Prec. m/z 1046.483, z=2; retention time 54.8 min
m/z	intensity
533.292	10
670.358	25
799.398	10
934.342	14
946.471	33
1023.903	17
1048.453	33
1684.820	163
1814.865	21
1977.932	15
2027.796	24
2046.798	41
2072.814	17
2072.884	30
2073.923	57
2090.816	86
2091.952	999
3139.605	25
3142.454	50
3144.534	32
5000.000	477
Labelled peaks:
y5+: 533.292
y6+ +H: 670.358
y7+ +E: 799.398
y8+ +F: 946.471
y15+: 1684.820
b8+: 934.342
prec+: 2091.952
Possible identities:
- DYEPADNELVFEHGEISK: 0.90
Modifications: none
Theoretical neutral mass: 2090.9433 Da
Matched intensity: 58%
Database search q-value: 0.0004
Observed mass: 2090.951 Da
Residues whose order the peaks leave open: D1-E3, P4-E8, L9-V10, G14-K18

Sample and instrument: The sample material stems from Adineta vaga. Experimental condition: material: whole animal soluble protein extract. Digestion of the proteins employed trypsin. Acquisition was done on timsTOF Pro.